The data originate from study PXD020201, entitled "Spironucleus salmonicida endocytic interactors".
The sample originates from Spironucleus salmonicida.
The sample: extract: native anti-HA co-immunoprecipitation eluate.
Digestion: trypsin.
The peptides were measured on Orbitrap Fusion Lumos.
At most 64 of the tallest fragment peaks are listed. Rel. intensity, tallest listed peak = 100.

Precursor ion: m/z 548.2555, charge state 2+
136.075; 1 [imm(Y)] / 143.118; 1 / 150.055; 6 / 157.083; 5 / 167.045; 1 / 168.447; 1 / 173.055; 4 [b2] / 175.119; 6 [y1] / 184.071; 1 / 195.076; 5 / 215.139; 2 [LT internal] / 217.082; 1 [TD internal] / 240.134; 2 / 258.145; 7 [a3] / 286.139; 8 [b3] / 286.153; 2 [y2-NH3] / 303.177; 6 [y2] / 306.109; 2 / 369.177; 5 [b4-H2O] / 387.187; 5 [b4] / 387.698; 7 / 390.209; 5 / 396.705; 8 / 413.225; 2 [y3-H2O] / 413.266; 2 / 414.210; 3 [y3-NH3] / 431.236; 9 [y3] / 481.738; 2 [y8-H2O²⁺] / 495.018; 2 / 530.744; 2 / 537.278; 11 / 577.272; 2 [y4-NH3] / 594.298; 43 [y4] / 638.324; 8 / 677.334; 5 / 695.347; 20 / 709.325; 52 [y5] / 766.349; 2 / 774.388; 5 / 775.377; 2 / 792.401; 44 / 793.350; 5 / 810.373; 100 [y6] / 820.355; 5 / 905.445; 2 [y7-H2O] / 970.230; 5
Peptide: DGLTDYQQR [0.99]
Calculated monoisotopic mass: 1094.4993 Da
Error: -2.6 ppm
Cleavages seen: 7 of 8
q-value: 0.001
Precursor neutral mass: 1094.496 Da